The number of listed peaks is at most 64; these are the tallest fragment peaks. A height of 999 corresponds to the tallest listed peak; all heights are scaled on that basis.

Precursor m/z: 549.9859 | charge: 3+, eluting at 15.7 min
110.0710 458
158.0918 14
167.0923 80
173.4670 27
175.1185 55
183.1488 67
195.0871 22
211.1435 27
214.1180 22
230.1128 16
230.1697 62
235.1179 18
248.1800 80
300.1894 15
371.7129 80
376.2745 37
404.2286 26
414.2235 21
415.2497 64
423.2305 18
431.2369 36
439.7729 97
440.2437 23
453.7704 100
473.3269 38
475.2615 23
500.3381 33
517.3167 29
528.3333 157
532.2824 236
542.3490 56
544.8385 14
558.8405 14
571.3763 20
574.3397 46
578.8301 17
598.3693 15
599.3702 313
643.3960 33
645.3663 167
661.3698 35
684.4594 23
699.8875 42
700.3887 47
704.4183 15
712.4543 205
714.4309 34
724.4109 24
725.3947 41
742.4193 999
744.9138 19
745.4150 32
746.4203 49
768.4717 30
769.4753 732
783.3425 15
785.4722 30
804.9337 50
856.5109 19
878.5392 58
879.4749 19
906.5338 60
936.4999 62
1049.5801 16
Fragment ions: 175.1185 = y1 | 404.2286 = y4 | 475.2615 = y5 | 532.2824 = y6 | 645.3663 = y7 | 742.4193 = y8 | 371.7129 = y8²⁺ | 879.4749 = y9 | 440.2437 = y9²⁺ | 936.4999 = y10 | 1049.5801 = y11 | 415.2497 = b3 | 528.3333 = b4 | 599.3702 = b5 | 712.4543 = b6 | 769.4753 = b7 | 906.5338 = b8 | 453.7704 = b8²⁺ | 558.8405 = b10²⁺ | 158.0918 = y1-NH3 | 724.4109 = y8-H2O | 725.3947 = y8-NH3 | 431.2369 = y9-H2O²⁺ | 500.3381 = a4 | 571.3763 = a5 | 684.4594 = a6 | 878.5392 = a8 | 167.0923 = internal GH-CO | 183.1488 = internal PL-CO | 195.0871 = internal GH | 211.1435 = internal PL | 230.1128 = internal GAT | 235.1179 = internal HP | 110.0710 = immonium H | 230.1697 = whole tag
Assignment: [+229.1629]-GGAIALGHPLGATGAR [0.99]
Modifications: a TMT 6/10/11-plex tag on the N-terminus
Molecular formula: C69[13C]4H123N22[15N]O20
Calculated monoisotopic mass: 1646.9419 Da
Precursor mass error: -3.7 ppm
Share of listed intensity explained: 82%
Backbone bonds with an ion: 11 of 15
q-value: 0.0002
Precursor neutral mass: 1646.936 Da

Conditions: Sample organism: Thermochaetoides thermophila. Conditions of this sample: strain: CGMCC 3.17990; material: mycelium; medium: CCM medium; time: 3 days growth; temperature: 30, 50 and 55 °C mixed in one TMT set; fraction: 10. Protease used: trypsin. Spectra from Q Exactive Plus, fragmentation method HCD.